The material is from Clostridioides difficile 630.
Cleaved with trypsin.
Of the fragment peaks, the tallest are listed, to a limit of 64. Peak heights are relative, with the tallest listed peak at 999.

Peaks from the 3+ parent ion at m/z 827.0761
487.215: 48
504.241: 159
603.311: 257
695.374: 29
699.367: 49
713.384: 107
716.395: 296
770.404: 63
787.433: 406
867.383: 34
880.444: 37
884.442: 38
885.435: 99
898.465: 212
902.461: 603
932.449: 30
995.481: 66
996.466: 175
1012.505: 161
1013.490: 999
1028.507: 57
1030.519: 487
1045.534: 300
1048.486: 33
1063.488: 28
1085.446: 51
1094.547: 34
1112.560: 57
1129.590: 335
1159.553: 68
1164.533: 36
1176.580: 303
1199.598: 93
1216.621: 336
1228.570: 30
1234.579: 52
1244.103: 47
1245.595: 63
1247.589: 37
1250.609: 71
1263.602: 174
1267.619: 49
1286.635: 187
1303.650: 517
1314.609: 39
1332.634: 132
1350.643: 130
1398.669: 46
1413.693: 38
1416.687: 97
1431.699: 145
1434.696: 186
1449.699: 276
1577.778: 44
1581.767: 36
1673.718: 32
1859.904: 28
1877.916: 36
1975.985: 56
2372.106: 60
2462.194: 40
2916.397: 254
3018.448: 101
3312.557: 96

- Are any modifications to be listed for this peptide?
  No.

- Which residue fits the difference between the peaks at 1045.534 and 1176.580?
  The two peaks differ by 131.046; this matches methionine (M), residue mass 131.040.

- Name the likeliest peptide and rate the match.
  1. KEAEAALNAFMSSVQDALVNNEK [0.99]

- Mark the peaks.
  504.241: y4, 603.311: y5 +V, 716.395: y6 +L, 787.433: y7 +A, 902.461: y8 +D, 1030.519: y9 +Q, 1129.590: y10 +V, 1216.621: y11 +S, 1303.650: y12 +S, 1434.696: y13 +M, 1581.767: y14 +F, 713.384: b7, 898.465: b9 +NA, 1045.534: b10 +F, 1176.580: b11 +M, 1263.602: b12 +S, 1350.643: b13 +S, 1449.699: b14 +V, 1577.778: b15 +Q, 1975.985: b19, 487.215: y4-NH3, 699.367: y6-NH3, 770.404: y7-NH3, 884.442: y8-H2O, 885.435: y8-NH3, 1012.505: y9-H2O, 1013.490: y9-NH3, 1112.560: y10-NH3, 1199.598: y11-NH3, 1286.635: y12-NH3, 1416.687: y13-H2O, 695.374: b7-H2O, 1028.507: b10-NH3, 1159.553: b11-NH3, 1245.595: b12-H2O, 1332.634: b13-H2O, 1431.699: b14-H2O, 1859.904: b18-NH3

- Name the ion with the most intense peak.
  The peak at m/z 1013.490 is y9-NH3: the last 9 residues (QDALVNNEK), charge 1+ after loss of ammonia.

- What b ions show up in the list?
  b7, b9, b10, b11, b12, b13, b14, b15 and b19.